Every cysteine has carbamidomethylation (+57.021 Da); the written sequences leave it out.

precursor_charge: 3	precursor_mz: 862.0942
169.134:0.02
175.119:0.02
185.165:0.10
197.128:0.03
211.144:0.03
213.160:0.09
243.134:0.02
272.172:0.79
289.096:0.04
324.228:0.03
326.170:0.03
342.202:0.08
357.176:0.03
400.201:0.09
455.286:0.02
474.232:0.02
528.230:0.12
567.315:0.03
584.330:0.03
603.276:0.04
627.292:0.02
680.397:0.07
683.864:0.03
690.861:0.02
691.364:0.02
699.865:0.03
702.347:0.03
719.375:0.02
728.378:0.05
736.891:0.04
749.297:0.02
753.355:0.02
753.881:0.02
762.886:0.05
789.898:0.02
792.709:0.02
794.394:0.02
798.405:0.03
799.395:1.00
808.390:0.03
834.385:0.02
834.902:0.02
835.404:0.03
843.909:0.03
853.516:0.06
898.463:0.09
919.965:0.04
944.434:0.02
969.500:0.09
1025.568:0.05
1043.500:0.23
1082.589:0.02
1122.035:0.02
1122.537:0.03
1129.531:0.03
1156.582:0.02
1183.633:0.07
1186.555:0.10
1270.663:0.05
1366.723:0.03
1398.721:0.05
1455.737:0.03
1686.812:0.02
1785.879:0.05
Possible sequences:
1. VLELELRGDGTSQGCAVPVESDPR (99%)
Precursor mass error: +0.3 ppm
Explained intensity: 81%
Neutral mass: 2583.261 Da
Stretches of unproven order: V1-L2, G8-D9, S21-D22
Fragment matches:
169.134:0.02 <int(VP-CO)>
175.119:0.02 <y1>
185.165:0.10 <a2>
197.128:0.03 <int(VP)>
211.144:0.03 <unknown>
213.160:0.09 <b2>
243.134:0.02 <int(LE)>
272.172:0.79 <y2>
289.096:0.04 <int(GCA)>
324.228:0.03 <unknown>
326.170:0.03 <int(PVE)>
342.202:0.08 <b3>
357.176:0.03 <unknown>
400.201:0.09 <y7++>
455.286:0.02 <b4>
474.232:0.02 <y4>
528.230:0.12 <int(PVESD)>
567.315:0.03 <unknown>
584.330:0.03 <b5>
603.276:0.04 <y5>
627.292:0.02 <unknown>
680.397:0.07 <unknown>
683.864:0.03 <unknown>
690.861:0.02 <b13-H2O++>
691.364:0.02 <b13-H2O++ M+1>
699.865:0.03 <b13++>
702.347:0.03 <y6>
719.375:0.02 <b14-H2O++>
728.378:0.05 <b14++>
736.891:0.04 <unknown>
749.297:0.02 <unknown>
753.355:0.02 <unknown>
753.881:0.02 <unknown>
762.886:0.05 <unknown>
789.898:0.02 <unknown>
792.709:0.02 <unknown>
794.394:0.02 <unknown>
798.405:0.03 <unknown>
799.395:1.00 <y7>
808.390:0.03 <b15++>
834.385:0.02 <unknown>
834.902:0.02 <b16-H2O++>
835.404:0.03 <b16-NH3++>
843.909:0.03 <b16++>
853.516:0.06 <b7>
898.463:0.09 <y8>
919.965:0.04 <unknown>
944.434:0.02 <y18++>
969.500:0.09 <y9>
1025.568:0.05 <b9>
1043.500:0.23 <unknown>
1082.589:0.02 <b10>
1122.035:0.02 <y21++>
1122.537:0.03 <y21++ M+1>
1129.531:0.03 <y10>
1156.582:0.02 <unknown>
1183.633:0.07 <b11>
1186.555:0.10 <y11>
1270.663:0.05 <b12>
1366.723:0.03 <unknown>
1398.721:0.05 <b13>
1455.737:0.03 <b14>
1686.812:0.02 <b16>
1785.879:0.05 <b17>

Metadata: Sample conditions: run type: standard. These are HCD spectra. These are synthetic peptides, not a digest.